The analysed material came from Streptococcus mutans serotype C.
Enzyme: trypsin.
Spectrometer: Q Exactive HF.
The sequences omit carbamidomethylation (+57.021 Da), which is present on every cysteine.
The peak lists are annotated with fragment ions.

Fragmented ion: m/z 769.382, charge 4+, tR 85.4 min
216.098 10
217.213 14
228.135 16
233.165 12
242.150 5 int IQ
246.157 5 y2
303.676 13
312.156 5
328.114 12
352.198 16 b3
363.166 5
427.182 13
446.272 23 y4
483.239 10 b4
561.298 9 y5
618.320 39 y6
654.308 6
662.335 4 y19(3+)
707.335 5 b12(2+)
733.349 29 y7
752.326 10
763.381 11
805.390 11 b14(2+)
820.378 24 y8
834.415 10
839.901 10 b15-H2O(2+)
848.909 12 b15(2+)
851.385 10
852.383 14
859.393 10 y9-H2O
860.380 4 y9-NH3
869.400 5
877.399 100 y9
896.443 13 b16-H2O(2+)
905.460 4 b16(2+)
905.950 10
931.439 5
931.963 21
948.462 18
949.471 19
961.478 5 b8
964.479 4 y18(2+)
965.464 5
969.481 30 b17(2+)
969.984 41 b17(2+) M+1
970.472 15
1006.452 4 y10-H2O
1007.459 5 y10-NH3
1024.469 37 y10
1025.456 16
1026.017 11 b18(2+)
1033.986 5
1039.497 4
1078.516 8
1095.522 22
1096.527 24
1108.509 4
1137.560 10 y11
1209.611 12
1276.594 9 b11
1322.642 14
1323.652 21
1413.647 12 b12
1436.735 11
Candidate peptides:
  TLHMLHIDEGEHPVSIQLFGSDGDSLAR 0.99
Molecular formula: C133H208N38O44S
Calculated mass: 3073.4927 Da
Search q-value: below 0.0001
Protein's organism: Streptococcus mutans
Order not shown by the fragments: T1-H3, L5-D8, P13-V14, S25-L26, A27-R28
Likely co-fragmented peptide: QVTNPDDVINLFNATEEEKK, charge 3, m/z 768.72; its peaks: b2 (228.135), y6 (763.381), y7 (834.415), b8 (869.400), y8 (948.462), b10 (1096.527), b11 (1209.611)